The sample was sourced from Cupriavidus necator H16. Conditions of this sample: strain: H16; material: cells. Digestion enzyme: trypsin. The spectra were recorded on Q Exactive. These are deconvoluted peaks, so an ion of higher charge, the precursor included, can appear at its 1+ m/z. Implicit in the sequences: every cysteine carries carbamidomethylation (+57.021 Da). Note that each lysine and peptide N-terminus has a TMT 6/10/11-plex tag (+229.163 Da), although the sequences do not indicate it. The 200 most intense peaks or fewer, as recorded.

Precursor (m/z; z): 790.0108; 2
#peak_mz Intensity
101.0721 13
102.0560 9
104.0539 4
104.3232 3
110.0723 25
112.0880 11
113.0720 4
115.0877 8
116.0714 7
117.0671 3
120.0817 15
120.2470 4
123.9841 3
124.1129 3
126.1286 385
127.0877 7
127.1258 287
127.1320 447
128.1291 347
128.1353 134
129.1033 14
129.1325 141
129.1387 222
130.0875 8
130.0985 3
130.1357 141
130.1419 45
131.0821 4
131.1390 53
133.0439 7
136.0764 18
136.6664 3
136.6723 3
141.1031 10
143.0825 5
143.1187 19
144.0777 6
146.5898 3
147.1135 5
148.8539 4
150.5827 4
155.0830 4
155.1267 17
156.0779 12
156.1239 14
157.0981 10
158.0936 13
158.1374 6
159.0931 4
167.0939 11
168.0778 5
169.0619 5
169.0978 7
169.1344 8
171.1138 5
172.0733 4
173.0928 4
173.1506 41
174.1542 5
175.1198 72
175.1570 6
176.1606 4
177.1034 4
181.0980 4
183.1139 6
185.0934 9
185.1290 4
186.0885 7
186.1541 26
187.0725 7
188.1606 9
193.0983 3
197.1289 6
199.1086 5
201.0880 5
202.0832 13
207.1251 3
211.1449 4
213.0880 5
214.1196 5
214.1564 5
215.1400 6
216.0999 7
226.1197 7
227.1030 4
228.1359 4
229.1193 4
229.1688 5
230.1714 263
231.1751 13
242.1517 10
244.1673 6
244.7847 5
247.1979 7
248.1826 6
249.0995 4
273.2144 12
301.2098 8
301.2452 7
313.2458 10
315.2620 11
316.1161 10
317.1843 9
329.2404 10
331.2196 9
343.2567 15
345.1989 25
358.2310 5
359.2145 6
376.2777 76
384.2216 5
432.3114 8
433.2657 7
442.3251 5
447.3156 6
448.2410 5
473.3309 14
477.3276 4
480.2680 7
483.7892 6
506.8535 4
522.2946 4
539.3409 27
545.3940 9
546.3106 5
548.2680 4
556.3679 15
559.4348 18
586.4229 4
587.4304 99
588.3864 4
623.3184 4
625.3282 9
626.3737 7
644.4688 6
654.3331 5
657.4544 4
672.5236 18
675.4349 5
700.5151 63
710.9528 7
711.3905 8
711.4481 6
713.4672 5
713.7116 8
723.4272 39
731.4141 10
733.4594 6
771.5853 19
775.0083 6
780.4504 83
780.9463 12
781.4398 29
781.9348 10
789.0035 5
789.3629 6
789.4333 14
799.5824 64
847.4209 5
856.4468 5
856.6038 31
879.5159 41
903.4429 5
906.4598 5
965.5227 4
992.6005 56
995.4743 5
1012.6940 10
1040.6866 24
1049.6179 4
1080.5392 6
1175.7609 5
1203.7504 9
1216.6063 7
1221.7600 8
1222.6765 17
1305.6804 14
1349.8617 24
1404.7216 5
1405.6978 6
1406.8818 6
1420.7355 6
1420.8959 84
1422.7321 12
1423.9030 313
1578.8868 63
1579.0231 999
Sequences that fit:
1. KLVGPSYK (confidence 99%)
Formula: C66[13C]12H130N13[15N]3O17; Precursor error: -2.7 ppm; Matched intensity: 71%; Cleavages seen: 7 of 7; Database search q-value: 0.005; Source protein: C-type cytochrome (H16_A3570, Q0K5U3); Location: 43-50; Species: Cupriavidus necator; Measured neutral mass: 1578.007 Da; Stretches of unproven order: none
Interpreted peaks: y(1) = 376.2777 | y(2) = 539.3409 | y(3) = 626.3737 | y(4) = 723.4272 | y(5) = 780.4504 | y(6) = 879.5159 | y(7) = 992.6005 | b(1) = 587.4304 | b(2) = 700.5151 | b(3) = 799.5824 | b(4) = 856.6038 | b(5)^2 = 477.3276 | b(6) = 1040.6866 | b(7) = 1203.7504 | a(1) = 559.4348 | a(2) = 672.5236 | a(3) = 771.5853 | a(6) = 1012.6940 | a(7) = 1175.7609 | p = 1579.0231 | Y immonium = 136.0764 | cleaved tag = 230.1714 | reporter = 126.1286 | reporter = 127.1258 | reporter = 127.1320 | reporter = 128.1291 | reporter = 128.1353 | reporter = 129.1325 | reporter = 129.1387 | reporter = 130.1357 | reporter = 130.1419 | reporter = 131.1390 | cleaved tag isotope = 231.1751